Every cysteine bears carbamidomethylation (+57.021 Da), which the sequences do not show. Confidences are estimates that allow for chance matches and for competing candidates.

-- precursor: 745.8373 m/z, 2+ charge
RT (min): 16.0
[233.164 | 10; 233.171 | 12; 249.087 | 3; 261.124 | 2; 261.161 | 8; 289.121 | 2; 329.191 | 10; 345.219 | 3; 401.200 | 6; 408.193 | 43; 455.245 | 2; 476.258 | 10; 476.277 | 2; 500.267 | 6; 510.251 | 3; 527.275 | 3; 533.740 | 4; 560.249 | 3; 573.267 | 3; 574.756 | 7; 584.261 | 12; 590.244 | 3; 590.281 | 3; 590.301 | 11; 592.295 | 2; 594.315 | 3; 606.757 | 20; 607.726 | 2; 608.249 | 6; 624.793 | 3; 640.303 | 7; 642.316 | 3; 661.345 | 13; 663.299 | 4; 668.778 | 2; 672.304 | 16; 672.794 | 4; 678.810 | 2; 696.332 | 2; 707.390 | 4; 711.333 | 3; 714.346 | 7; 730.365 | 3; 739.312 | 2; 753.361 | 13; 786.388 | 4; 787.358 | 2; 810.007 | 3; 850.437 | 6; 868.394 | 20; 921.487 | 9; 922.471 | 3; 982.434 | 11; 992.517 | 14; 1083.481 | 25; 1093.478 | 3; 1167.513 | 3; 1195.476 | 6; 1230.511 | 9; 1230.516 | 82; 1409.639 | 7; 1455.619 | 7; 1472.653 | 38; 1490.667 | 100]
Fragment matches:
* 329.191 = y3+ +GPR
* 476.258 = y4+ +F
* 590.301 = y5+ +N
* 753.361 = y6+ +Y
* 868.394 = y7+ +D
* 982.434 = y8+ +N
* 1083.481 = y9+ +T
* 1230.516 = y10+ +M[Oxidation]
* 672.304 = y11++ +I
* 261.161 = b2+ +FI
* 408.193 = b3+ +M[Oxidation]
* 606.757 = y10-H2O++
* 640.303 = y11-CH4SO++
* 663.299 = y11-H2O++
* 233.164 = a2+
* 1490.667 = precursor+
* 249.087 = int. M[Oxidation]T
* 261.124 = int. IM[Oxidation]
Leading candidate: FIM[Oxidation]TNDYNFGPR
Conf.: near certain, 99%
Also possible: -
Molecular formula: C67H95N17O20S; Error: -4.0 ppm; Bonds covered: 9 of 11; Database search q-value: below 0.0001; Protein: TonB-dependent receptor (Amuc_1684, B2UM58); Protein's organism: Akkermansia muciniphila
Looks chimeric with: SAIEVAAGSPTYLGR (2+), giving b4+ 401.200, b5+ 500.267, y8+ 850.437, y10+ 992.517

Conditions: Organism of origin: Akkermansia muciniphila ATCC BAA-835. Experimental condition: strain: ATCC BAA-835; treatment: monoculture; medium: BHI base medium; material: cell pellet; time: 24 h. Proteins were subjected to digestion with trypsin. Tandem mass spectra were obtained on timsTOF Pro.